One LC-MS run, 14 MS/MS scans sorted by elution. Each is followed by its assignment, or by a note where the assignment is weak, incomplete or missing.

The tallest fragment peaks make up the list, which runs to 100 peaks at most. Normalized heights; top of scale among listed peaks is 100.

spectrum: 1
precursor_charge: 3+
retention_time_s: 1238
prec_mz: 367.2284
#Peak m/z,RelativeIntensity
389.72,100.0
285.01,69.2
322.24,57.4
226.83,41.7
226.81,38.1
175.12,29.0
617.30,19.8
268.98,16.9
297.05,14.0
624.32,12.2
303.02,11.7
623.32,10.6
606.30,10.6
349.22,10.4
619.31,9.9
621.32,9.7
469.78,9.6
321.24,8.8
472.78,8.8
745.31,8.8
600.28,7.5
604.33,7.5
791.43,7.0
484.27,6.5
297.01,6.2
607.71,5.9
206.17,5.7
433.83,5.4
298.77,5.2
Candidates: no reliable match
Neutral mass: 1098.663 Da

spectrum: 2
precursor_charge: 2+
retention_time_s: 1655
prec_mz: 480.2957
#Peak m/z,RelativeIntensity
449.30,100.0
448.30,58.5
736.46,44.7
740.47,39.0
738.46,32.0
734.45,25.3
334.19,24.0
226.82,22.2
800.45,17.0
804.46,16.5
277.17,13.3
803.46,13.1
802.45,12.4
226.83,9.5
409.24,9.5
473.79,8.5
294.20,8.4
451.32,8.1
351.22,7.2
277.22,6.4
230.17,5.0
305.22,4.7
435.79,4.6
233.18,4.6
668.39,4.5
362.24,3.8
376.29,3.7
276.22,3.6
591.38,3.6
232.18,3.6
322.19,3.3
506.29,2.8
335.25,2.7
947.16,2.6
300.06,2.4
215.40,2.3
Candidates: unknown
Neutral mass: 958.577 Da

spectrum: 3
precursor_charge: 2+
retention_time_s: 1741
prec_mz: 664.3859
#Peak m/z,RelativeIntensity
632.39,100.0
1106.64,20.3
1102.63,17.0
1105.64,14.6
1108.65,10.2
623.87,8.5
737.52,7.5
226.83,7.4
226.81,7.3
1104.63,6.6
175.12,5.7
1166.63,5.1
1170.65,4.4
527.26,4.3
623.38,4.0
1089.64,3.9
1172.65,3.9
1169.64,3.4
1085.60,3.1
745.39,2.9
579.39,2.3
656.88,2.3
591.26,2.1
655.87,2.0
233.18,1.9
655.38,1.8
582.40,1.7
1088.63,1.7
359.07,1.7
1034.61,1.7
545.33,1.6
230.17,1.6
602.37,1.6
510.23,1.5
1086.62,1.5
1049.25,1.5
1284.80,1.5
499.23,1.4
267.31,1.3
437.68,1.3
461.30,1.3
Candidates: no reliable match
Neutral mass: 1326.757 Da

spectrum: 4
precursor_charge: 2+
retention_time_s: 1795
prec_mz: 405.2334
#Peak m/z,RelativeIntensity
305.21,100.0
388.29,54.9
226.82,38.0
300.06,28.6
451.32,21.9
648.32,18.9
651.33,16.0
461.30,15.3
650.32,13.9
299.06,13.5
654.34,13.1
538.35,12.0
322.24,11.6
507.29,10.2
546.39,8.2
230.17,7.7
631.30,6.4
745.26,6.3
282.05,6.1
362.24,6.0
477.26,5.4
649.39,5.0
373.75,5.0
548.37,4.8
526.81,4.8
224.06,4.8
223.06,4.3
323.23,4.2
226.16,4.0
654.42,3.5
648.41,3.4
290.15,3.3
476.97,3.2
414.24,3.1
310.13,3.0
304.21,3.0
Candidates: no confident match
Neutral mass: 808.452 Da

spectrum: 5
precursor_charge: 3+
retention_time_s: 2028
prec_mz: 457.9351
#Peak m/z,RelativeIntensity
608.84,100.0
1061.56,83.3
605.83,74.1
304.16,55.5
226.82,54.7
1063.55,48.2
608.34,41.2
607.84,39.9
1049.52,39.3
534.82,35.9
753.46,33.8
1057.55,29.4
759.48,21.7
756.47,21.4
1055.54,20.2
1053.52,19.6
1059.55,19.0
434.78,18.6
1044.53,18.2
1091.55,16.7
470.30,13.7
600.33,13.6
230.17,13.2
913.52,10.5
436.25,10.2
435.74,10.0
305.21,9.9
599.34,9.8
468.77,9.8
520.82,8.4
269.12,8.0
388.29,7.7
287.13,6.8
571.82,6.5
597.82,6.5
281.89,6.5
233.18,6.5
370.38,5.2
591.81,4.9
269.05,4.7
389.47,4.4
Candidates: none found
Neutral mass: 1370.783 Da

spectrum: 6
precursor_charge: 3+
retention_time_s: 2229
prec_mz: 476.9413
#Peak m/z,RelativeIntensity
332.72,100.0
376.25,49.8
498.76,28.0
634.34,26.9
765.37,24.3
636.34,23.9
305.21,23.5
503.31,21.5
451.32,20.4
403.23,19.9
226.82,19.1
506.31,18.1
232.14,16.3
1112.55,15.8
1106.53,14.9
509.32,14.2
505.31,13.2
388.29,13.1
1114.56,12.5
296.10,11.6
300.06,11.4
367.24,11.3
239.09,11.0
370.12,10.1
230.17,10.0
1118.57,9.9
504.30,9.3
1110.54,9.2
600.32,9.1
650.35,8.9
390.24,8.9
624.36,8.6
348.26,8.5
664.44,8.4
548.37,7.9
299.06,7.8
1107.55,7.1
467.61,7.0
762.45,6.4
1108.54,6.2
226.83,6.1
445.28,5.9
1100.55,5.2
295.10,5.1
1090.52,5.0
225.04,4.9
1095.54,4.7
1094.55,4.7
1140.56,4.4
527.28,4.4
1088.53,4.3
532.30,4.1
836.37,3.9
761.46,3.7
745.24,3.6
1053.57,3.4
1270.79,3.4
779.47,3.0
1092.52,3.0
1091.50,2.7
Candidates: no confident match
Neutral mass: 1427.802 Da

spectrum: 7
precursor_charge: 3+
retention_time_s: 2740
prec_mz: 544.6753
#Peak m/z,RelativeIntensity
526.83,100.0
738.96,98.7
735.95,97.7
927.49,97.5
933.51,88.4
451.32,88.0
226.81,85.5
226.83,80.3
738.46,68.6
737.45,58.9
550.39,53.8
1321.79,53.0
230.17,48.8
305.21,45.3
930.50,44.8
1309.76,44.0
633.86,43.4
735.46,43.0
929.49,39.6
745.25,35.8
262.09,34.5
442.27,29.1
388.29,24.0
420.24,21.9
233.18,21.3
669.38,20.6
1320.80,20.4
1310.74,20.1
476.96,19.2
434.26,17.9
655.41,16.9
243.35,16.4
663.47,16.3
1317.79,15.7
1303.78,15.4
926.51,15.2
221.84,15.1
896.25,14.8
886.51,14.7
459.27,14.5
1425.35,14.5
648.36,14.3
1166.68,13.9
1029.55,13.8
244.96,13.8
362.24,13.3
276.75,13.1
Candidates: none found
Neutral mass: 1631.004 Da

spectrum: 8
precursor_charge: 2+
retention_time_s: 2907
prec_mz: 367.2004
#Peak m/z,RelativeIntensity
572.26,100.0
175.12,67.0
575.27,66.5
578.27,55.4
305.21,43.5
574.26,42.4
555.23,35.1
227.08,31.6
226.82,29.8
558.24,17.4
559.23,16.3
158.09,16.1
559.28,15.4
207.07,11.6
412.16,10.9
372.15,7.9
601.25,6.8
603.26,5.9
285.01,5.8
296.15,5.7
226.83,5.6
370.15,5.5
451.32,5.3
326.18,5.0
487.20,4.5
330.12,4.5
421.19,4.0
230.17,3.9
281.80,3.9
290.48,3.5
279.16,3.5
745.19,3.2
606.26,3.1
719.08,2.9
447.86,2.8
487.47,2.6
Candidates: unidentified
Neutral mass: 732.386 Da

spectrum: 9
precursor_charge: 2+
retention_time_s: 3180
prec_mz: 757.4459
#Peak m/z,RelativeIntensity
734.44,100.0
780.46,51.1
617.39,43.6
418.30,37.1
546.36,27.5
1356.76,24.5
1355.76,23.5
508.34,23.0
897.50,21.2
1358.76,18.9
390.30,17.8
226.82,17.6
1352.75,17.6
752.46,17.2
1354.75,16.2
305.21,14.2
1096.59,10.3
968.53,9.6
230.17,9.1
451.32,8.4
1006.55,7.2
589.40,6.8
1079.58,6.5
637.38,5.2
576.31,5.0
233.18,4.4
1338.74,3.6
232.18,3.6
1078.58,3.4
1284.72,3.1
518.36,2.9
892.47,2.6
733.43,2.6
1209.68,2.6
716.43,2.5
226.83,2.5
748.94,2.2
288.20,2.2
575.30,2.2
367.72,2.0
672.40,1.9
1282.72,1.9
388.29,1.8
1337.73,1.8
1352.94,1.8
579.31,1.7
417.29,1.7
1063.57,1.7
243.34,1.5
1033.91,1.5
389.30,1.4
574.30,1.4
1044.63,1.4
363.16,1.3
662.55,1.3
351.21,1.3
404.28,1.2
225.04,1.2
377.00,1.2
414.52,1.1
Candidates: {"(tmtpro)-IQAYPEGK(tmtpro)": "good"}
Modified residues: a TMTpro tag on the N-terminus and a TMTpro tag on K8; Molecular formula: C57[13C]14H114N12[15N]4O19; Precursor error: -1.6 ppm; Neutral mass: 1512.877 Da
Interpreted peaks: 451.32 = y1 +K(tmtpro); 508.34 = y2 +G; 637.38 = y3 +E; 734.44 = y4 +P; 367.72 = y4++; 897.50 = y5 +Y; 968.53 = y6 +A; 1096.59 = y7 +Q; 418.30 = b1 +(tmtpro)-I; 546.36 = b2 +Q; 617.39 = b3 +A; 780.46 = b4 +Y; 1006.55 = b6 +PE; 1063.57 = b7 +G; 716.43 = y4-H2O; 1078.58 = y7-H2O; 1079.58 = y7-NH3; 390.30 = a1; 518.36 = a2; 589.40 = a3; 752.46 = a4; 363.16 = internal QAY; 305.21 = tag ion

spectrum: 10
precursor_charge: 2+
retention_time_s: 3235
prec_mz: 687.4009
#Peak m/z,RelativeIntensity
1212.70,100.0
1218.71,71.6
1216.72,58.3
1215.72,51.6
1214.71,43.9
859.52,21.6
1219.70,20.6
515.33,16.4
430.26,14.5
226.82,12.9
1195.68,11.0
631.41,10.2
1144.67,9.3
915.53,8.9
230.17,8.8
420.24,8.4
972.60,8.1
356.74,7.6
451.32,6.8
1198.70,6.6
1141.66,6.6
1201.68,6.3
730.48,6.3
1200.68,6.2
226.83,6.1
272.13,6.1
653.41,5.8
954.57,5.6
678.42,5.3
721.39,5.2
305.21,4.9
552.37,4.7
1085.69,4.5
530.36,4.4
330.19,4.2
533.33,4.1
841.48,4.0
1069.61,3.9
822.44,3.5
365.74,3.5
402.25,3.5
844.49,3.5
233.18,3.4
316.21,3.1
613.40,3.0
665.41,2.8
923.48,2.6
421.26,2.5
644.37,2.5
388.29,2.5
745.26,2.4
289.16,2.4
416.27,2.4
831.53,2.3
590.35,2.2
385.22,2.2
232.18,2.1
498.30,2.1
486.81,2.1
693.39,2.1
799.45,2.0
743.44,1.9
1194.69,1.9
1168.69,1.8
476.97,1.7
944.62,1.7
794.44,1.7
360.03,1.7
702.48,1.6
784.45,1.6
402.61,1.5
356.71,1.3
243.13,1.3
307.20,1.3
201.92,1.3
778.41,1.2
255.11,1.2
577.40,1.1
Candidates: {"(tmtpro)-DLGADFK(tmtpro)": "speculative"}
Neutral mass: 1372.787 Da
Interpreted peaks: 451.32 = y1 +K(tmtpro); 784.45 = y4 +ADF; 841.48 = y5 +G; 954.57 = y6 +L; 420.24 = b1 +(tmtpro)-D; 533.33 = b2 +L; 590.35 = b3 +G; 923.48 = b6 +ADF; 305.21 = tag ion

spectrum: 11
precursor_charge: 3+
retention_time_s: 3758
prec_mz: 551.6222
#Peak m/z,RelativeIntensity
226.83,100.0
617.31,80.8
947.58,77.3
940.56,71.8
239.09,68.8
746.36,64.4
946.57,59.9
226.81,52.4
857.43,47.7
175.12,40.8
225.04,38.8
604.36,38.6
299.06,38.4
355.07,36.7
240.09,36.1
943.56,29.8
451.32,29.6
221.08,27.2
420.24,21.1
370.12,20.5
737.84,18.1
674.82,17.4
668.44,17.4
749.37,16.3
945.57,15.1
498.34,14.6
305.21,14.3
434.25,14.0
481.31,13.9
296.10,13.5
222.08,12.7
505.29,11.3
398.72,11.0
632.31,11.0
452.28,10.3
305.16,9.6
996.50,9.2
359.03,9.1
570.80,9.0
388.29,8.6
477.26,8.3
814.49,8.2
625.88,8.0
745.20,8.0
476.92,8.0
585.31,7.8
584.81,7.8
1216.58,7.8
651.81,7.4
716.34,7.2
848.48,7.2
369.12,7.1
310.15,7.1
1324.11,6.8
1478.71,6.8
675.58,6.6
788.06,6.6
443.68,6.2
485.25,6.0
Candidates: no reliable match
Neutral mass: 1651.845 Da

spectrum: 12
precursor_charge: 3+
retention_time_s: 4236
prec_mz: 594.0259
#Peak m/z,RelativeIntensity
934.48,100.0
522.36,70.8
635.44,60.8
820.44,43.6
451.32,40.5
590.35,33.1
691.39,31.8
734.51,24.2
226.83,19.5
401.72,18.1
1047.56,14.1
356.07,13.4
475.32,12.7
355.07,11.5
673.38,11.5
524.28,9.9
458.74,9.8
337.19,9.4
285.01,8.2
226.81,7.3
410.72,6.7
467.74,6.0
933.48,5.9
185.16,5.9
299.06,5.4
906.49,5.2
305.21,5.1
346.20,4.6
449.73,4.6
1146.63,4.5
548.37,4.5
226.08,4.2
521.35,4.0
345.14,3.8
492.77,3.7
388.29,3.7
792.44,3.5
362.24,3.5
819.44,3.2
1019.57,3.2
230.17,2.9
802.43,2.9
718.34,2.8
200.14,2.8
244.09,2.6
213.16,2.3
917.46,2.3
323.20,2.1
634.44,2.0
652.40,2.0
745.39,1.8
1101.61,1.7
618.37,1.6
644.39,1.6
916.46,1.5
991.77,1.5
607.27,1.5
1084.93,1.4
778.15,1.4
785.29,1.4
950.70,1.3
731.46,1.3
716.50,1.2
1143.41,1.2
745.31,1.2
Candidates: unknown
Neutral mass: 1779.056 Da

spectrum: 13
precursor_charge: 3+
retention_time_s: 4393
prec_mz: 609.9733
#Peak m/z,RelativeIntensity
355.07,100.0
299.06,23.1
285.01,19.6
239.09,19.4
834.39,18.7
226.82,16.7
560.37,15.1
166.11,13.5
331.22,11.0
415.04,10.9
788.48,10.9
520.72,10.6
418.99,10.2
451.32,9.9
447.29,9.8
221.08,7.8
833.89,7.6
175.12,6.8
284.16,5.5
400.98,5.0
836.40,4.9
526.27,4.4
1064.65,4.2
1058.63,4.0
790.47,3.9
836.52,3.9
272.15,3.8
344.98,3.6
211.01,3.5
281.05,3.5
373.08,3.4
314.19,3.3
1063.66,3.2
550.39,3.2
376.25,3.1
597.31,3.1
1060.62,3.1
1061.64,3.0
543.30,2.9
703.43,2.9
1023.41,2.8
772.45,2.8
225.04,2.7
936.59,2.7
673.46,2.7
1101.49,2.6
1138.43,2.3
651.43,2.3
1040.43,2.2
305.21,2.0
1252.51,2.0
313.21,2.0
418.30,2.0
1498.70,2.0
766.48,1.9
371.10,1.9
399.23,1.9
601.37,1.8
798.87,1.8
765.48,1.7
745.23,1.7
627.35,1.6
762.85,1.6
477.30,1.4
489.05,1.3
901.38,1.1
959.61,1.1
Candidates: unidentified
Neutral mass: 1826.898 Da

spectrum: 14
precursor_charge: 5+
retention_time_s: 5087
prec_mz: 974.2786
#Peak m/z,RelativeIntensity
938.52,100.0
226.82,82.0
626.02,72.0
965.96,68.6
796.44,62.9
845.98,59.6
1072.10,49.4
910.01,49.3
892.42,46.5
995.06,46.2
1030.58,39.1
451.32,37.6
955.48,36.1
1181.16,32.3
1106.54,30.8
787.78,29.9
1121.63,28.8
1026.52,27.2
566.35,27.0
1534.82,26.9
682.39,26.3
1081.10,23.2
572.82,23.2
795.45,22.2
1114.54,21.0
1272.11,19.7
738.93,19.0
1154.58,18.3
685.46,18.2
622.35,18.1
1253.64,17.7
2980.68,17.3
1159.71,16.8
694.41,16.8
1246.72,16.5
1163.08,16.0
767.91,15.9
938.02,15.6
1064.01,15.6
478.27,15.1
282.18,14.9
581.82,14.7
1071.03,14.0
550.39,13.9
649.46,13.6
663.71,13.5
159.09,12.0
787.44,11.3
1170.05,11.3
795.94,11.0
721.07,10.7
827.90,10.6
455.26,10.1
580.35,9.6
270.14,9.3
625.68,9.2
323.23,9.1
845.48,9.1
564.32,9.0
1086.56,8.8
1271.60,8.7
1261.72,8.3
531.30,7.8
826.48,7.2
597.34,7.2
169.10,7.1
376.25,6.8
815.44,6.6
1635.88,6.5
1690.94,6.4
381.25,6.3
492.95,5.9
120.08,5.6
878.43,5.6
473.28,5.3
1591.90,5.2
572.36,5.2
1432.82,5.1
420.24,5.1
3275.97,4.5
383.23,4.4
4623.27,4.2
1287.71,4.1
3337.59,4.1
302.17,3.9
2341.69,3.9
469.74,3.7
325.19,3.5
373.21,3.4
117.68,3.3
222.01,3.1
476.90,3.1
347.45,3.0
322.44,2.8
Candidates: unassigned
Neutral mass: 4866.357 Da

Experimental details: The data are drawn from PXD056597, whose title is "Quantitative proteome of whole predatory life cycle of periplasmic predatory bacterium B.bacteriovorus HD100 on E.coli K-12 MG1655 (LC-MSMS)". The biological source of the sample is Bdellovibrio bacteriovorus HD100. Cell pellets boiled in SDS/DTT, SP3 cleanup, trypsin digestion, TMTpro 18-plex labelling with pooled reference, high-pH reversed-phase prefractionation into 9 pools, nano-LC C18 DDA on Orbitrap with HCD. Digestion was done with trypsin. Mass spectrometer: Orbitrap Fusion Lumos.